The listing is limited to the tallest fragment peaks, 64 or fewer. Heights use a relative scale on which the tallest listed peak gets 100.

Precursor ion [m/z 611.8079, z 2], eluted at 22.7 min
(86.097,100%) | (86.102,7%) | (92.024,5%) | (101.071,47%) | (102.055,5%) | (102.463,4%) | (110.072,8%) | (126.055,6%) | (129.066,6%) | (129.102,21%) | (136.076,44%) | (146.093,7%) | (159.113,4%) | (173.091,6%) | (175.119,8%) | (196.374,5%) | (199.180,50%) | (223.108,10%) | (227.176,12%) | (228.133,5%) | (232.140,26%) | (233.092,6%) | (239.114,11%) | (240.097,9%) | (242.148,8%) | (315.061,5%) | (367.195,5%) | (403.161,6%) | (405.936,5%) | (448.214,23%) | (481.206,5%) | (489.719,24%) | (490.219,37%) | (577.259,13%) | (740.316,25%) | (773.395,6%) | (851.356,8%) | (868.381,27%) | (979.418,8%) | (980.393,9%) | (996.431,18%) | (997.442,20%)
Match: LLQQYESEGR - near certain
Molecular formula: C52H83N15O19 | Theoretical neutral mass: 1221.5990 Da | Matched intensity: 70% | Bond coverage: 7 of 9 | From protein: Glutathione-independent glyoxalase DJR-1.1-like (LOC103506956, A0A1S3CX43) | Location: 102-111 | Species: Diaphorina citri | Observed mass: 1221.601 Da | Residues the ladder does not order: S7-E8
Peak annotations: 86.097 imm L/I; 199.180 a2; 101.071 imm Q; 136.076 imm Y; 868.381 y7; 232.140 y2; 740.316 y6; 489.719 y8-H2O²⁺; 448.214 y4; 997.442 y8 isotope; 996.431 y8; 577.259 y5; 227.176 b2; 979.418 y8-NH3; 175.119 y1; 242.148 int LQ; 851.356 y7-NH3; 102.055 imm E

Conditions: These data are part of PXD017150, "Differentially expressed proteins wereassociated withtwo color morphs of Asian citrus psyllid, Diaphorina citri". Sample species: Diaphorina citri. Protease: trypsin. Instrument | Q Exactive.